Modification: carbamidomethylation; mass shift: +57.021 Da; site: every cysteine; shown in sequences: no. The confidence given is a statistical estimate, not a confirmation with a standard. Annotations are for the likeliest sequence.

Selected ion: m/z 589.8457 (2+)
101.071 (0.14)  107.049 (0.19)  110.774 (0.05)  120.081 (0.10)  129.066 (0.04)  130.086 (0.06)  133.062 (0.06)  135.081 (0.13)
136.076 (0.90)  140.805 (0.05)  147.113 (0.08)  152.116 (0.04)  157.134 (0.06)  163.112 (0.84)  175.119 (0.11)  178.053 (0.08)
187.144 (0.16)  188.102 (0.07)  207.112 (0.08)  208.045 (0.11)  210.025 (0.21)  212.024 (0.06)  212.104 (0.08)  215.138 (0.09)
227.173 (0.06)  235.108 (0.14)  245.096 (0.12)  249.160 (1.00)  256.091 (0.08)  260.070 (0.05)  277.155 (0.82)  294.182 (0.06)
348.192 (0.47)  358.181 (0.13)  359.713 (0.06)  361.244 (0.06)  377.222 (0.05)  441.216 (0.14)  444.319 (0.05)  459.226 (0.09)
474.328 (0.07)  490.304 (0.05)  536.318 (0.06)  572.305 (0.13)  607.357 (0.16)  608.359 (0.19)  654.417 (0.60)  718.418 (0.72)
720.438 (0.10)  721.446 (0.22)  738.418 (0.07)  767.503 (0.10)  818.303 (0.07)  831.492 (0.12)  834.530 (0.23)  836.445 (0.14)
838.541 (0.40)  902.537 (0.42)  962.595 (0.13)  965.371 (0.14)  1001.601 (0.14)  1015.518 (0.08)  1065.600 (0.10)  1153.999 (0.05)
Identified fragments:
y1 +K 147.113
y3 +TI 361.244
y4 +L 474.328
y6 +PM[Oxidation] 718.418
y6++ 359.713
y8 +AL 902.537
y9 +Y 1065.600
b2 +IY 277.155
b3 +A 348.192
y1-NH3 130.086
y6-CH4SO 654.417
y7-CH4SO 767.503
y8-CH4SO 838.541
y9-CH4SO 1001.601
a2 249.160
LT-CO internal 187.144
YA-CO internal 207.112
LT internal 215.138
YA internal 235.108
PM[Oxidation] internal 245.096
LPM[Oxidation] internal 358.181
PM[Oxidation]LT internal 459.226
imm(Y) 136.076
Ranking: {"IYALPM[Oxidation]LTIK": "99%"}
Elemental formula: C56H95N11O14S | Explained intensity: 58% | Cleavages seen: 7 of 9 | Neutral mass: 1177.677 Da

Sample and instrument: enzyme=trypsin. The spectra come from Q Exactive, and fragmentation was by HCD.